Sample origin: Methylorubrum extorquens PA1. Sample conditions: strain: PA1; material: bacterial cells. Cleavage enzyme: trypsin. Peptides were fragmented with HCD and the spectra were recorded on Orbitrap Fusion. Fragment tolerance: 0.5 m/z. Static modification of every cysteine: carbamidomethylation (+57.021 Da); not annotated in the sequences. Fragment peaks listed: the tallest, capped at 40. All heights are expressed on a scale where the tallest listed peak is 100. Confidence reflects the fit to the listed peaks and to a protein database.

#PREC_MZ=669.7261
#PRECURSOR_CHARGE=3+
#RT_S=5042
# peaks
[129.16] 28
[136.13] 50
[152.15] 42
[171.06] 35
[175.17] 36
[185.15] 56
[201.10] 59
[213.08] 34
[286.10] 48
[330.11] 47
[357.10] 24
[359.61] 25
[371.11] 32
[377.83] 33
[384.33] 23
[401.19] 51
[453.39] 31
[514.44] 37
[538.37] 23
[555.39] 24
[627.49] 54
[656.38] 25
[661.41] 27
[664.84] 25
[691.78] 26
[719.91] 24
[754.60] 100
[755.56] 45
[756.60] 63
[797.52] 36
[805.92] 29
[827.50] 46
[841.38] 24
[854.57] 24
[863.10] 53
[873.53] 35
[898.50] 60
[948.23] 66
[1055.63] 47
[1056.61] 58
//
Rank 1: LTVETIQNAALVPNAAILR (0.60); other (0.40)
Precursor neutral mass: 2006.156 Da
Ions assigned:
175.17: y1 +R
401.19: y3 +IL
754.60: y7
377.83: y7^2+
627.49: b12^2+
384.33: y3-NH3
286.10: a3
755.56: y7 isotope